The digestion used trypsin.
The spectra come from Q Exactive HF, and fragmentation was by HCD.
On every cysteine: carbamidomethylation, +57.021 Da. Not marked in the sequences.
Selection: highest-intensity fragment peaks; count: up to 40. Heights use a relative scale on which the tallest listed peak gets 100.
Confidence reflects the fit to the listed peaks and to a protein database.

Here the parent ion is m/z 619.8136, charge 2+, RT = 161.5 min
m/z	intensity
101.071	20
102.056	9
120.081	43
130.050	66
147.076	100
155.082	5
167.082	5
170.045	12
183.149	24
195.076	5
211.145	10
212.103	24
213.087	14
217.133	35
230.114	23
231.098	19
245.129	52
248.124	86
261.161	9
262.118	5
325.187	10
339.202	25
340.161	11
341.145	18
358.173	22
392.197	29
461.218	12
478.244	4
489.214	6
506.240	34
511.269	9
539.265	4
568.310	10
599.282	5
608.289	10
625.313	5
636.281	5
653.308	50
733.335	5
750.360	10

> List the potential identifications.
FPFFNPIQTQ (high)

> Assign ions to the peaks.
101.071 Imm-Q, 120.081 Imm-F, 130.050 y1-NH3, 147.076 y1, 183.149 int. PI-CO, 211.145 int. PI, 212.103 int. NP, 217.133 a2, 230.114 y2-H2O, 231.098 y2-NH3, 245.129 b2, 248.124 y2, 262.118 int. FN, 325.187 int. NPI, 339.202 int. PIQ, 358.173 y3-H2O, 392.197 b3, 506.240 int. PFFN, 511.269 a4, 539.265 b4, 568.310 y5-H2O, 625.313 a5, 636.281 b5-NH3, 653.308 b5, 733.335 b6-NH3, 750.360 b6